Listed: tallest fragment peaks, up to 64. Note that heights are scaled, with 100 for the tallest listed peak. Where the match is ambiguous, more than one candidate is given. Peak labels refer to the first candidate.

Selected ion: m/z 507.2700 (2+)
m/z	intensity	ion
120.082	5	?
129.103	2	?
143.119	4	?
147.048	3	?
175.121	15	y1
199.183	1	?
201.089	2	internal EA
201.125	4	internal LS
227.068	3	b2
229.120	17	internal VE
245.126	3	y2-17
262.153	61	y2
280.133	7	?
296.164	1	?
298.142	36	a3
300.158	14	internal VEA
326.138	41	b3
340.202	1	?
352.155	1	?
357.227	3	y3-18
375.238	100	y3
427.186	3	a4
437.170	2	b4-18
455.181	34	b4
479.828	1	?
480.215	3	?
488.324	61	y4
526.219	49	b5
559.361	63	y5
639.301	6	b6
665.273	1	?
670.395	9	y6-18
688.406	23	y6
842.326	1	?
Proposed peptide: (pyro)-QDVEALLSR
Reliability: 0.99
Elemental formula: C43H72N12O16
Error: +6.4 ppm
Explained intensity: 94%
Bond coverage: 7 of 8
Taxon: Homo sapiens
Precursor neutral mass: 1012.525 Da
Order taken from the database: Q1-D2

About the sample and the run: Species sampled: Homo sapiens. Proteolysis: trypsin. Ions fragmented via HCD.